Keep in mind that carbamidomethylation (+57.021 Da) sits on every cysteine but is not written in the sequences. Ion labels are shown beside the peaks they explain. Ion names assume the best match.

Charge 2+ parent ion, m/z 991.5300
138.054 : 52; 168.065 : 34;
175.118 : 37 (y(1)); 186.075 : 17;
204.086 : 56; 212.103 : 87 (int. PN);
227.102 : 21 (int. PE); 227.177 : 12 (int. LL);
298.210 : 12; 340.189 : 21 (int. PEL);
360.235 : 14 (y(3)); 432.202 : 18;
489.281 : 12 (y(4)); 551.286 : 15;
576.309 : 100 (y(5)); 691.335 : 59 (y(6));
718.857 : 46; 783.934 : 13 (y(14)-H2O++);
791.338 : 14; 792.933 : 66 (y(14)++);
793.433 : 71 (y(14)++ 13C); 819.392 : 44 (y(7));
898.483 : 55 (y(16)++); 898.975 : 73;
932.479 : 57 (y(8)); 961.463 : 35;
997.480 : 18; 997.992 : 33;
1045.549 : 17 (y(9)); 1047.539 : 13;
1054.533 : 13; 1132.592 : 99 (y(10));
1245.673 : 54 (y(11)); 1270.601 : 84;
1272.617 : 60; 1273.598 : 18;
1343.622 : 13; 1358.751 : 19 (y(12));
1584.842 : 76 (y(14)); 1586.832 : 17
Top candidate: VSPNPELLSLLQN(+0.98)SEGKR
Match confidence: secure
Could also be: none found
PTMs: deamidation on N13
Chemical formula: C85H144N24O30
Precursor error: -1.3 ppm
Intensity explained: 59%
Backbone bonds with an ion: 13 of 17

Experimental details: The sample analysed here came from Homo sapiens. Enzymatic digestion was performed using trypsin. Frag. method: HCD.